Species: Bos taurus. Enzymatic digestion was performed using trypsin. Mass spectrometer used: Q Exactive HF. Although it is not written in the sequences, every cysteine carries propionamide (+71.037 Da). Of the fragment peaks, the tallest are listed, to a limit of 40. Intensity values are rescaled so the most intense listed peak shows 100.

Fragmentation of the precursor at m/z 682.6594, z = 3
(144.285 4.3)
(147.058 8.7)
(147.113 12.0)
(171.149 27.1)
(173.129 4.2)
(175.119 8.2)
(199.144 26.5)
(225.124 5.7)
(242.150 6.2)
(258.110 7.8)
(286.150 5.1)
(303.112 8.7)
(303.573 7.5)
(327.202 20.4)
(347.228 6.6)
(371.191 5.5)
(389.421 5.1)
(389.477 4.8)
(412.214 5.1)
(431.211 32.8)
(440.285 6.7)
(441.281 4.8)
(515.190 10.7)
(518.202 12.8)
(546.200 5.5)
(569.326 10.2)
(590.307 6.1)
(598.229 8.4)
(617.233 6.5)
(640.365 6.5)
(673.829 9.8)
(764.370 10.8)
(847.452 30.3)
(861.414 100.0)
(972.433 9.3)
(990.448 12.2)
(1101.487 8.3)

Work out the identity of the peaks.
147.11  y1 +K
347.23  y3 +TV
590.31  y5 +QD
764.37  y6 +C
861.41  y7 +P
431.21  y7^2
990.45  y8 +E
199.14  b2 +VV
327.20  b3 +Q
440.29  b4 +L
569.33  b5 +E
640.37  b6 +A
972.43  y8-H2O
1101.49  y9-NH3
171.15  a2
242.15  QL internal
258.11  QE internal
303.11  CQ internal
371.19  QLE internal
515.19  PCQD internal
546.20  NCQE internal

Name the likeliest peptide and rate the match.
VVQLEANCQEPCQDTVK
How sure: 0.99

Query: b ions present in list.
b2, b3, b4, b5 and b6.